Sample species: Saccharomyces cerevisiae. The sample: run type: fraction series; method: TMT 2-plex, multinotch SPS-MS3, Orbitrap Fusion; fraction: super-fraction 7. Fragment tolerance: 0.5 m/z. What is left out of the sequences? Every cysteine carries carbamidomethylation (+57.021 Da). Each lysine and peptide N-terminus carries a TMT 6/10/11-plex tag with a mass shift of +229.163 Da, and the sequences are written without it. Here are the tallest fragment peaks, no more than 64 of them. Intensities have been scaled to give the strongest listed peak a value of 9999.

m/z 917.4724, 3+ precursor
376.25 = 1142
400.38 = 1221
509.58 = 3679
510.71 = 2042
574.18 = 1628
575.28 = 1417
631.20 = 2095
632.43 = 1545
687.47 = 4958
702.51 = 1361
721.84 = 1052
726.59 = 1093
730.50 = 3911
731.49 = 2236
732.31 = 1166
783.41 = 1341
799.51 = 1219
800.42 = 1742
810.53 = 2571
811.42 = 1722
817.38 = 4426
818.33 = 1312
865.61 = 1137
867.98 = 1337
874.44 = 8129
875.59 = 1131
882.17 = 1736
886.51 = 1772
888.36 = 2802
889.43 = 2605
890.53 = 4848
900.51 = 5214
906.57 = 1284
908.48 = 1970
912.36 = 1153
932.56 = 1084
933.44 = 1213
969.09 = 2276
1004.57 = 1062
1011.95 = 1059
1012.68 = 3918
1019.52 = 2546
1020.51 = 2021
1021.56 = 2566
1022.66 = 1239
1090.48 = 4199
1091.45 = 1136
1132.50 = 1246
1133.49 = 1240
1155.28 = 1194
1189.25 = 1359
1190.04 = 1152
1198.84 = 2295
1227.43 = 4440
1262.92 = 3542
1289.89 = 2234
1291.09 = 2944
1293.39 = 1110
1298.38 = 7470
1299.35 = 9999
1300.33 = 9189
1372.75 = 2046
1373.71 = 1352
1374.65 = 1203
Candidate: not identified